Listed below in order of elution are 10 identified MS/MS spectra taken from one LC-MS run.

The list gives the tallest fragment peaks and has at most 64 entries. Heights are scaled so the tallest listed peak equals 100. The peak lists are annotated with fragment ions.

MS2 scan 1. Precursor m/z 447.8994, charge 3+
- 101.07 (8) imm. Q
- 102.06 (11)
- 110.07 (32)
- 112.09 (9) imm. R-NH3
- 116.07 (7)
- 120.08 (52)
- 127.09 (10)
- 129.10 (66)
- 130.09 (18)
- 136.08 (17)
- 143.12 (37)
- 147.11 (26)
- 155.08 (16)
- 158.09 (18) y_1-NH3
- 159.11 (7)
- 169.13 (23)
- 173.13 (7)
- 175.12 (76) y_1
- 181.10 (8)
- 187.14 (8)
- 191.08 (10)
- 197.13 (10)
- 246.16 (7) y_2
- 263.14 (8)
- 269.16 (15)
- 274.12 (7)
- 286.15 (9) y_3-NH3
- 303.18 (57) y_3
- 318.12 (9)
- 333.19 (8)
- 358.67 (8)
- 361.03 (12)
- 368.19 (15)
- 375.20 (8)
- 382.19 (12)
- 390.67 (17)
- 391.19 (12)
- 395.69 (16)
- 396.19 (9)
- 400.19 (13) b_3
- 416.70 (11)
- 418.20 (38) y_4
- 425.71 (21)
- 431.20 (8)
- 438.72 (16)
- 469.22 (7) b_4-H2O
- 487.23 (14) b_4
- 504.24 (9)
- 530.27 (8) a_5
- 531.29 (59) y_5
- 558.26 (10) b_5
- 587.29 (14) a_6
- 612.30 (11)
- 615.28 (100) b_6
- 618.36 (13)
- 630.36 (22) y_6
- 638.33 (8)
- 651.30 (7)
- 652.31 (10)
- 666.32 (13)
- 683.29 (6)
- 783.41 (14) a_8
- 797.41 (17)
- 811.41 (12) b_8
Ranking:
- RQDSAGPVLDGAR - 0.99
Modifications: none
Explained intensity: 42%

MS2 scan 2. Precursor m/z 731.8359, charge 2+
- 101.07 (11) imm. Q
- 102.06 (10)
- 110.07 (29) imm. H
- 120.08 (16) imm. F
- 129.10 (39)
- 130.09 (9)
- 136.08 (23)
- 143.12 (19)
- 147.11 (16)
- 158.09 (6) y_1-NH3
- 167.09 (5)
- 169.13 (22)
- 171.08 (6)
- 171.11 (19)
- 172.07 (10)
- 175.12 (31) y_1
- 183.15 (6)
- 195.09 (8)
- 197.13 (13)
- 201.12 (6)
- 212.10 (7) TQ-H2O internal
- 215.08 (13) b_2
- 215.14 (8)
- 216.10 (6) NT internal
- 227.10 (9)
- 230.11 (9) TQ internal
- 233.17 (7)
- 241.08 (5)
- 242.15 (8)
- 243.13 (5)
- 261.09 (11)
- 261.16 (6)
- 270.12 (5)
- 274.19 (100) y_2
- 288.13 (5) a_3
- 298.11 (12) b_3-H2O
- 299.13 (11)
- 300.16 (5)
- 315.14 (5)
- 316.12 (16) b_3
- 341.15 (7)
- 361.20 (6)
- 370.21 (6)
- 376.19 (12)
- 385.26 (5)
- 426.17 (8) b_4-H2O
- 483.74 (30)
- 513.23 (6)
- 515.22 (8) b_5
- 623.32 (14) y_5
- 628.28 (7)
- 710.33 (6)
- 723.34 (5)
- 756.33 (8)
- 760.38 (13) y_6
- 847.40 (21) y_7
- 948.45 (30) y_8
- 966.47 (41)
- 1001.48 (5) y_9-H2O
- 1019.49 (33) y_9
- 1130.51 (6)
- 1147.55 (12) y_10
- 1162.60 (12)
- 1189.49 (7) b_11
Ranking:
- (+43.01)-GNTQATSHSFDVR - 0.99
Modifications: carbamylation on the N-terminus
Explained intensity: 48%

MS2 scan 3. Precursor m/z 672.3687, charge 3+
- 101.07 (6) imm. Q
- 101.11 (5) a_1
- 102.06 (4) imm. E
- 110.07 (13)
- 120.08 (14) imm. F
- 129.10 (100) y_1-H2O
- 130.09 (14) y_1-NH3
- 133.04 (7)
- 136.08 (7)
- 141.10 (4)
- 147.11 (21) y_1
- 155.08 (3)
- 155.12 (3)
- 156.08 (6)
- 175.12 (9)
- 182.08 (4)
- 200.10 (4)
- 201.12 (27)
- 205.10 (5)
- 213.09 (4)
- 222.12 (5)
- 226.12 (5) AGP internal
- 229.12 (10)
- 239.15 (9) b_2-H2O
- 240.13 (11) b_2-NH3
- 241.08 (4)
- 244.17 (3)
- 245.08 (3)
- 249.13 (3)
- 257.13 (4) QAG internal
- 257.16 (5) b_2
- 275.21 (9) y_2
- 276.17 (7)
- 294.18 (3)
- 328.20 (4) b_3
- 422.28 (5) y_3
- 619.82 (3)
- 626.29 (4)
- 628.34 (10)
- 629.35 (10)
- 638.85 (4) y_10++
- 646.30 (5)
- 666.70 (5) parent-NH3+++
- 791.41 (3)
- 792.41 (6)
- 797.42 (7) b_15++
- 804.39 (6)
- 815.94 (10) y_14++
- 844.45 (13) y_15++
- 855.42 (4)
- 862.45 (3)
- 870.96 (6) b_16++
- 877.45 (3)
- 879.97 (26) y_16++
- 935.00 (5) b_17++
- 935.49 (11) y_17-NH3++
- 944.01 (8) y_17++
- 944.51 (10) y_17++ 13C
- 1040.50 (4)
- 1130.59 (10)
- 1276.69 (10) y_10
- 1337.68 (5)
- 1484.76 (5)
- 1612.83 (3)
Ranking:
- KQAGPASVPLRTEEEFKK - 0.90
Modifications: none
Explained intensity: 60%

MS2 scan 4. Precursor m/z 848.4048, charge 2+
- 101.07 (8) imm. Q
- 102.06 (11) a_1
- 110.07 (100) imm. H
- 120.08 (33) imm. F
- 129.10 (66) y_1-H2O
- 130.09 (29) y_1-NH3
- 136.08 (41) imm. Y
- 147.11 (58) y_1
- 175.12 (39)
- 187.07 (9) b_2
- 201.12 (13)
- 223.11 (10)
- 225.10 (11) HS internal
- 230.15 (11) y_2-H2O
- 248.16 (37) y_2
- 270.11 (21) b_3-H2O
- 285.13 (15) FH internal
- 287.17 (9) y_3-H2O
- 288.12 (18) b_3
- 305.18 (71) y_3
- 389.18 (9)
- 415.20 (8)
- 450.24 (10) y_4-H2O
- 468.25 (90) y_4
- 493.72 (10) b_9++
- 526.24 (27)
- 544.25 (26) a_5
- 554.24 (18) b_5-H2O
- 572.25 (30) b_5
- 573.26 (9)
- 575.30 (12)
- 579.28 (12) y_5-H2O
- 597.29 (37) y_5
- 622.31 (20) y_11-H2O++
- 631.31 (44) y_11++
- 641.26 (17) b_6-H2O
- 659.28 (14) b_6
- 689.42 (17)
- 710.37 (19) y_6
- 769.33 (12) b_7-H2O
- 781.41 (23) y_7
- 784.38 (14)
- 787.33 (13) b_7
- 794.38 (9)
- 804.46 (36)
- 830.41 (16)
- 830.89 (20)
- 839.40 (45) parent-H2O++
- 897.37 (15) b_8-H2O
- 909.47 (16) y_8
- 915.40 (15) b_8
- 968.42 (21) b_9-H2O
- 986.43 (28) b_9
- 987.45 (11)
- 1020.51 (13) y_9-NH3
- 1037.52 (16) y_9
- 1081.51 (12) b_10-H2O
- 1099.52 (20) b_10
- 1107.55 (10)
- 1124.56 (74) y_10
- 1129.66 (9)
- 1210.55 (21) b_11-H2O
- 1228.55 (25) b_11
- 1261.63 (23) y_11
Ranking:
- Q(+0.98)GTFHSQQALEYGTK - 0.99
Modifications: deamidation on Q1
Explained intensity: 83%

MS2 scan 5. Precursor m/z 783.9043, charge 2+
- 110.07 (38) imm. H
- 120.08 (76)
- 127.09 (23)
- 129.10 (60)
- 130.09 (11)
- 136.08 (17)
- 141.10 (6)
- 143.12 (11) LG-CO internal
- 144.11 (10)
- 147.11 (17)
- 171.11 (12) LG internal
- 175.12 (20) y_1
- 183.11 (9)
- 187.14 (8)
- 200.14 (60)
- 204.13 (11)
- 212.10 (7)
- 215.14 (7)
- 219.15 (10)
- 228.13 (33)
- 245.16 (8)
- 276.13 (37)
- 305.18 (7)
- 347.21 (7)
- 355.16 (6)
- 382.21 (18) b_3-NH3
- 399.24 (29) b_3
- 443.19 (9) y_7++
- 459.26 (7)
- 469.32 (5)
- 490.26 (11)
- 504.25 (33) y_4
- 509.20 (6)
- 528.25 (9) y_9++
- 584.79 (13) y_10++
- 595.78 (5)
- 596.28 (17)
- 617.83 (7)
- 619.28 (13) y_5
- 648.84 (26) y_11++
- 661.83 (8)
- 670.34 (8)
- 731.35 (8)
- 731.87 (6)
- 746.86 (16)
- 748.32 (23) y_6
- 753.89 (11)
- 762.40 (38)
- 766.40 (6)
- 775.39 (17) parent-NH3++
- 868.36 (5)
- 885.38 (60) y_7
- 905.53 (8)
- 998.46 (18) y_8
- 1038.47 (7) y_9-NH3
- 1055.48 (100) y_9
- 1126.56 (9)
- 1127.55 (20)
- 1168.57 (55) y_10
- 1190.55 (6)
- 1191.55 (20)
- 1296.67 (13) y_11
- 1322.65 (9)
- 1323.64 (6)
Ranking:
- (+43.01)-NIKLGIHEDSQNR - 0.95
Modifications: carbamylation on the N-terminus
Explained intensity: 44%

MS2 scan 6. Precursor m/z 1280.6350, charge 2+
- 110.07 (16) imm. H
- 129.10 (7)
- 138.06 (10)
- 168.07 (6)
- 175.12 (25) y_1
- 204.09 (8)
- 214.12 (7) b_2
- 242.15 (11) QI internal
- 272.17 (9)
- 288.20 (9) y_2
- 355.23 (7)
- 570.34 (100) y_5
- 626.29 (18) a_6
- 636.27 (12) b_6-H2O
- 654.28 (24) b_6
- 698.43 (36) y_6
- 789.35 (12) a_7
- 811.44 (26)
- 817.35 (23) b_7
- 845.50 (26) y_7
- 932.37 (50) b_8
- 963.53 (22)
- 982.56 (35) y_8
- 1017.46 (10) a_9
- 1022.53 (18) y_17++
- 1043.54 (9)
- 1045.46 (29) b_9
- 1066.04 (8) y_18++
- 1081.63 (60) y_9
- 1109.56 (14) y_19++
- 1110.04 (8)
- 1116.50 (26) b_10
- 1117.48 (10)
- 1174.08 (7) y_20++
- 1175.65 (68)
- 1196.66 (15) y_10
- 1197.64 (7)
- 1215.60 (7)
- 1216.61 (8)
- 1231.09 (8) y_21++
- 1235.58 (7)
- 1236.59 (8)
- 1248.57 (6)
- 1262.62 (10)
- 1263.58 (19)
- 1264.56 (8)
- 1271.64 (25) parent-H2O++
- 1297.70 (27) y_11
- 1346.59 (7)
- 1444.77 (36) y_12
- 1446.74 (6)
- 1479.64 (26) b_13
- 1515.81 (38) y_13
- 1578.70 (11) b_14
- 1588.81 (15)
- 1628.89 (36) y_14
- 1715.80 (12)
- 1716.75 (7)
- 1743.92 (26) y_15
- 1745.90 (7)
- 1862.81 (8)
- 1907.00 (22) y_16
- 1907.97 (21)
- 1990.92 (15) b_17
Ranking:
- VNESSHYDLAFTDVHFKPGQIR - 0.99
Modifications: none
Explained intensity: 71%

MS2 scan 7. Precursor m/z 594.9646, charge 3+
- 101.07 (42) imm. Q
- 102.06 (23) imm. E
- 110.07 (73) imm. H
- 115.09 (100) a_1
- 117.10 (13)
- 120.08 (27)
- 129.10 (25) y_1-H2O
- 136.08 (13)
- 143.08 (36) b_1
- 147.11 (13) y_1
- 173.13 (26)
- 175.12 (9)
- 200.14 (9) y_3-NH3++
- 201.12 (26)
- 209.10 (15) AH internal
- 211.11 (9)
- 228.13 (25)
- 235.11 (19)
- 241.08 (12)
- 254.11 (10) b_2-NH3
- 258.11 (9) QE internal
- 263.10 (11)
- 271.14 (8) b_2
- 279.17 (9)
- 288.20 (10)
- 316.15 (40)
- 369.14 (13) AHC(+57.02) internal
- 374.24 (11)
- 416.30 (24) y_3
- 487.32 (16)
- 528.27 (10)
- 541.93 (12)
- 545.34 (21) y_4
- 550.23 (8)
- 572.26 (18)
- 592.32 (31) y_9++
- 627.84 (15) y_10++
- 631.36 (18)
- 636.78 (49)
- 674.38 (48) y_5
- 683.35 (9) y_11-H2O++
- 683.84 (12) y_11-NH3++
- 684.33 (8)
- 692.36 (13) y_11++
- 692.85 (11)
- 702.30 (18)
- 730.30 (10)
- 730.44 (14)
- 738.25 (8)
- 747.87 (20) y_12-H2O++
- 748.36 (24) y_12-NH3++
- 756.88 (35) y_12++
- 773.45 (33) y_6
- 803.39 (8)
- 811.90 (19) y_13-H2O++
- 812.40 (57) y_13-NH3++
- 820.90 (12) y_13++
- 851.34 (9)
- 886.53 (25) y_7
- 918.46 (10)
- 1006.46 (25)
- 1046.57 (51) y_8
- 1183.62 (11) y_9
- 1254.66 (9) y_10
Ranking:
- (+43.01)-VQEEAHC(+57.02)LVEELRK - 0.99
Modifications: carbamylation on the N-terminus and carbamidomethylation on C7
Explained intensity: 62%

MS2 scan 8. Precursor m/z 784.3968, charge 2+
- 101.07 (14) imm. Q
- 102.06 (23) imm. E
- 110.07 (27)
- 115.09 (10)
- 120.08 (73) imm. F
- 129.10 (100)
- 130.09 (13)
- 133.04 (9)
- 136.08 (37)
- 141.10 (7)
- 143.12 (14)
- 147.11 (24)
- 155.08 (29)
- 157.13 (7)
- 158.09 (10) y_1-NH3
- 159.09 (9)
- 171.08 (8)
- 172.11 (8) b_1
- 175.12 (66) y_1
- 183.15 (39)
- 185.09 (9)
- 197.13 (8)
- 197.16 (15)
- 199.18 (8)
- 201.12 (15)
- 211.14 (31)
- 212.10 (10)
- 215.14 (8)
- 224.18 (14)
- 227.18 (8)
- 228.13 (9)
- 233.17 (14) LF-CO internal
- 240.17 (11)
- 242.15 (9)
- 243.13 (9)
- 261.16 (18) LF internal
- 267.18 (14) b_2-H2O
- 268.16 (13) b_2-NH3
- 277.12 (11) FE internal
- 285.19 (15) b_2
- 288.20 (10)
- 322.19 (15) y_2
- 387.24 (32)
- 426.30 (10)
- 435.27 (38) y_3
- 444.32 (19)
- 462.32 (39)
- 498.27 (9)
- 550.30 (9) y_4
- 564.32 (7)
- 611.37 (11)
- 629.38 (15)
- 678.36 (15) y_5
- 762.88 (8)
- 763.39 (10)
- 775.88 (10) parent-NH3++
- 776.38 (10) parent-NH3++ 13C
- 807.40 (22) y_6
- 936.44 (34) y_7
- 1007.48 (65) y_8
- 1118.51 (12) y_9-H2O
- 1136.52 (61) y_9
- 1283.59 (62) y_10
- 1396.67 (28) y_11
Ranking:
- (+43.01)-KLFEAEEQDLFR - 0.90
Modifications: carbamylation on the N-terminus
Explained intensity: 50%

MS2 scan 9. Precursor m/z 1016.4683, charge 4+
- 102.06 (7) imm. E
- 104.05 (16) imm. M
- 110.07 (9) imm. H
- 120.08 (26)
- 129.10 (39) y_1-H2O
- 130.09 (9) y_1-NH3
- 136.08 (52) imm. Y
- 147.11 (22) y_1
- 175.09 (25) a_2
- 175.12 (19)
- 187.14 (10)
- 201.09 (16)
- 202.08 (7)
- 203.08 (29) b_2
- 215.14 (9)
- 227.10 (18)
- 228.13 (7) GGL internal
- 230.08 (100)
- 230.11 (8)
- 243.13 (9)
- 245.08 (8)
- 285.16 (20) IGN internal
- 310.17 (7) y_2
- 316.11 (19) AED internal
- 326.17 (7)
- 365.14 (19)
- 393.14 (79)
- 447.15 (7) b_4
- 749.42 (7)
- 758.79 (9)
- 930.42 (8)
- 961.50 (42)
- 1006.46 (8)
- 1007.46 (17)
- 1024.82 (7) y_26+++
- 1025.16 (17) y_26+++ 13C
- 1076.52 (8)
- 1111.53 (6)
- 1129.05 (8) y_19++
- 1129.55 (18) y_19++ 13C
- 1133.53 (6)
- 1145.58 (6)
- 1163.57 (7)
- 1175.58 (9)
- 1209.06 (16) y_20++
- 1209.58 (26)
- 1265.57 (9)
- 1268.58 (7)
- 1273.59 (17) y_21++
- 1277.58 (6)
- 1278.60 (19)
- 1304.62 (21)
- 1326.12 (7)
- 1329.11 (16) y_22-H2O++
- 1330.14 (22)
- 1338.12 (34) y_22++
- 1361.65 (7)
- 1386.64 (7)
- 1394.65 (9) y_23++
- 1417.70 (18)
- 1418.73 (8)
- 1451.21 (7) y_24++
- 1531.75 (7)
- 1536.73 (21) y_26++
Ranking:
- MAEDEAETIGNLIEEC(+57.02)GGLEKIEQLQNHENEDIYK picked at isotope +1 - 0.85
- MAEDEAETIGN(+0.98)LIEEC(+57.02)GGLEKIEQLQNHENEDIYK - 0.05
Modifications: carbamidomethylation on C16
Explained intensity: 41%

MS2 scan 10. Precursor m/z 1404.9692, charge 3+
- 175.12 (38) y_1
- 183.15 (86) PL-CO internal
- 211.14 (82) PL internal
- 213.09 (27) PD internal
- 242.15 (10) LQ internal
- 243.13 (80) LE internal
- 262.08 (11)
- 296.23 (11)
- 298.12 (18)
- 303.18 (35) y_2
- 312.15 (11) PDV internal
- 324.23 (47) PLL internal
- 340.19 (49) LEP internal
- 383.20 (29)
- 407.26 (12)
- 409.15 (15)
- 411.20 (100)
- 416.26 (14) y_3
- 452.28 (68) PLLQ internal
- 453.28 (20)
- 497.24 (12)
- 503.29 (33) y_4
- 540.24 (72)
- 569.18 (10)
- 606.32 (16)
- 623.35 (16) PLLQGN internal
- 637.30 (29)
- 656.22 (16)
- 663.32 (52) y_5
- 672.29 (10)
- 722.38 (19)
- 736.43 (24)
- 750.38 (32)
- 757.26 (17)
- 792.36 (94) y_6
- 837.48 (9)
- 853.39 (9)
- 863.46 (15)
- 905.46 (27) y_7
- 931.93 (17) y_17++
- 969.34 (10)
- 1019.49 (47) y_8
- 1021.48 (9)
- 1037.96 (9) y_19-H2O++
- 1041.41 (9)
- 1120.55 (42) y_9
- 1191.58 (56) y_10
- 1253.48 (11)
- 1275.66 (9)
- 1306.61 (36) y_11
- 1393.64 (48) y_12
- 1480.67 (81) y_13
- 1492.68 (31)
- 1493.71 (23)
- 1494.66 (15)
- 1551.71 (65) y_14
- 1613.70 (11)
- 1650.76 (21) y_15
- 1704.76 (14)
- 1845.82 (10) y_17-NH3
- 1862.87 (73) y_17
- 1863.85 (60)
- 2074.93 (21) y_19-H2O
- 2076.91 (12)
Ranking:
- (+42.01)-QWLEPLLQGNITSC(+57.02)FC(+57.02)MTEPDVASSDATNIEC(+57.02)SIQR - 0.90
Modifications: acetylation on the N-terminus, carbamidomethylation on C14, carbamidomethylation on C16 and carbamidomethylation on C32
Explained intensity: 64%

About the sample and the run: The analysed material came from Homo sapiens. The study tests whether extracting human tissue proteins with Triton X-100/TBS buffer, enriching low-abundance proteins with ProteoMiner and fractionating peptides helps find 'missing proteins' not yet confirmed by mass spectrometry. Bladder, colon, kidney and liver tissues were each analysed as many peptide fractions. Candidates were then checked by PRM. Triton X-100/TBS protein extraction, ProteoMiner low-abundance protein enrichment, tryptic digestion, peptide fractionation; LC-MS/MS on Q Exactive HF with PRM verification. Sample details: material: liver tissue; method: LC-MS/MS, Q Exactive HF. Enzymatic digestion was performed using trypsin. The fragmentation method was HCD.